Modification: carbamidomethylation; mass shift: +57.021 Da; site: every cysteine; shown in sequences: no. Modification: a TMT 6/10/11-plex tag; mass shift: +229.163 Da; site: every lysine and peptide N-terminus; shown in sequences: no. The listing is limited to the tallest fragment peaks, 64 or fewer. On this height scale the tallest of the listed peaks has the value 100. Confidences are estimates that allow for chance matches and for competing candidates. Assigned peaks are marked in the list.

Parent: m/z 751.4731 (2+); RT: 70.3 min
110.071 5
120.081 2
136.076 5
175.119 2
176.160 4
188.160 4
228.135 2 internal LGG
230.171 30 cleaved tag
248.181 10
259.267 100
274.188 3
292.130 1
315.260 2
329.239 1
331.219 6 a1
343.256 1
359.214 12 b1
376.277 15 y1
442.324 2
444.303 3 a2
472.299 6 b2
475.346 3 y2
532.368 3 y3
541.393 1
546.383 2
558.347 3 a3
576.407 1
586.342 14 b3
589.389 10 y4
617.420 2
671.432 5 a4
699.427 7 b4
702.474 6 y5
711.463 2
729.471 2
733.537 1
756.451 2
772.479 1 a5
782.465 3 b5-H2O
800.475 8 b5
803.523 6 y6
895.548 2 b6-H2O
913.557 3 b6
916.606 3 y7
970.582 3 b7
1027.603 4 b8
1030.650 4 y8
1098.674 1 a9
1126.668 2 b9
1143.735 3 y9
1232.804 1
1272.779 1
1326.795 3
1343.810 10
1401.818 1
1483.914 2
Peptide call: ELNLTLGGVK
Conf.: 99%
Alternative assignments: -
Modified residues: only the fixed ones; Chemical formula: C62[13C]8H122N14[15N]2O19; Calculated mass: 1500.9281 Da; Mass error: +2.3 ppm; Matched intensity: 49%; Bonds covered: 9 of 9; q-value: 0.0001; Species: Bacillus subtilis; Precursor neutral mass: 1500.932 Da

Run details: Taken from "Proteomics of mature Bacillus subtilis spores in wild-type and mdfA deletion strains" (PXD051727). Sample origin: Bacillus subtilis PY79. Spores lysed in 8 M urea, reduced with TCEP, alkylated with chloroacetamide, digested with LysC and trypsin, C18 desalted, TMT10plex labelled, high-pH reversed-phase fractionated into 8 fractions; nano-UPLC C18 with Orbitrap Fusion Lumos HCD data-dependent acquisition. Recorded for this sample: strain: PY79; material: mature spores; extract: high pH reversed-phase peptide fraction; fraction: 5. Proteins were subjected to digestion with trypsin.